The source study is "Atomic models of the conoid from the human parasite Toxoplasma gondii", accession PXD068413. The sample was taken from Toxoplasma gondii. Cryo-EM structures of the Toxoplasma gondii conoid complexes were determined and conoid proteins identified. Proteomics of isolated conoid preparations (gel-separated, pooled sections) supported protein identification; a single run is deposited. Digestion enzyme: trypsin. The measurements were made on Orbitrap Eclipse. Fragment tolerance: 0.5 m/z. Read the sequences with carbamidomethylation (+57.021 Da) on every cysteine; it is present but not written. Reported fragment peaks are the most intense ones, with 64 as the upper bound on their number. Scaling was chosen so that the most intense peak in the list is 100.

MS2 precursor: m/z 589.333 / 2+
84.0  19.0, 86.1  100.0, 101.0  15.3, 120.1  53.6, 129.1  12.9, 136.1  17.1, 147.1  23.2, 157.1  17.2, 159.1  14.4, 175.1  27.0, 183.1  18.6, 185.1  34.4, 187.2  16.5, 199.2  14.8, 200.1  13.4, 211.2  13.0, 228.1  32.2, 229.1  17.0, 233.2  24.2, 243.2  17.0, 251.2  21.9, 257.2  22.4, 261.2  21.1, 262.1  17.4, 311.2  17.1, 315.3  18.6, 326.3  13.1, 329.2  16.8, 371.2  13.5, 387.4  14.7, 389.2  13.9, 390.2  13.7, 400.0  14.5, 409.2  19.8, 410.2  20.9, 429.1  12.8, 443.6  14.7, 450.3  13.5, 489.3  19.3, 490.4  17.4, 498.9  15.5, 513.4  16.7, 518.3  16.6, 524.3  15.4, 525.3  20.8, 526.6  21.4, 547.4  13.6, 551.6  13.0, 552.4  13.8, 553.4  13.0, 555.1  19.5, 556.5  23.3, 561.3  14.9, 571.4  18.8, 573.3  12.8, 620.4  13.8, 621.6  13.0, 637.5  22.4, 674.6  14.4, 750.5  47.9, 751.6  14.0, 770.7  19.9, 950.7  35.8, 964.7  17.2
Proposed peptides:
* LNSILLDFSR [0.99]
Monoisotopic mass: 1176.6503 Da
Share of listed intensity explained: 25%
Bonds covered: 6 of 9
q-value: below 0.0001
Organism: Toxoplasma gondii
Observed mass: 1176.651 Da
Assigned peaks:
imm. F	120.1
y1-H2O	157.1
y1	175.1
b2-NH3	211.2
b2	228.1
b3	315.3
y3	409.2
b4-H2O	410.2
y4	524.3
y5 or b6-NH3	637.5
y6	750.5
y8	950.7